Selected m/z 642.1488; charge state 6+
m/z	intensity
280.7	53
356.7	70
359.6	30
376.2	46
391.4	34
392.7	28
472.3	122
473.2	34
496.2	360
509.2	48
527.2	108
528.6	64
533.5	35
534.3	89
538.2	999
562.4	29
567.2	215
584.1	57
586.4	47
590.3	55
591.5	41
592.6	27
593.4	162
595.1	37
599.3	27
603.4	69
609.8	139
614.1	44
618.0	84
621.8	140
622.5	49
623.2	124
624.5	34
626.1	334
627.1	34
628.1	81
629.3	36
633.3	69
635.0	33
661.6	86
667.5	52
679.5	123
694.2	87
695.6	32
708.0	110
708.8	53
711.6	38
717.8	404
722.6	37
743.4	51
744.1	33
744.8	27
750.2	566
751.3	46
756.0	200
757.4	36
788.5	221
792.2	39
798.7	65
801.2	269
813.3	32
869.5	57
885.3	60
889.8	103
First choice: [TMT6plex]-ASAPRPPPAPADGADPAPVEESEARPDGEGS[Phospho]PSK[TMT6plex], likely, 75%; or [TMT6plex]-ASAPRPPPAPADGADPAPVEESEARPDGEGSPS[Phospho]K[TMT6plex], unlikely, 20%
The fragments leave the site open.
Protein match: Breakpoint cluster region protein (Bcr, Q6PAJ1); Position in protein: 92-125; Organism: Mus musculus; Observed mass: 3846.849 Da
Annotation under the best match: y1 at 376.2, b9++ or b4-H2O at 538.2, b11++ at 621.8, precursor-H3PO4^6 at 626.1, b12++ at 679.5, y17+++ at 694.2, b13++ at 708.0, y18+++ at 717.8, y19+++ at 750.2, y20+++ at 788.5, b15++ at 801.2, b25+++ at 889.8

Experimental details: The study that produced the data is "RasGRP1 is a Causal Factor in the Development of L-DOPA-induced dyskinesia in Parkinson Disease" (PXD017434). Source species: Mus musculus. Sample conditions: material: striatum; treatment: L-DOPA; extract: phosphopeptide enrichment (Fe-NTA). Proteins were proteolysed with trypsin. Mass spectrometer: Orbitrap Fusion. Fragmentation method: CID. Low-resolution MS/MS; allow 0.5 m/z on fragment masses.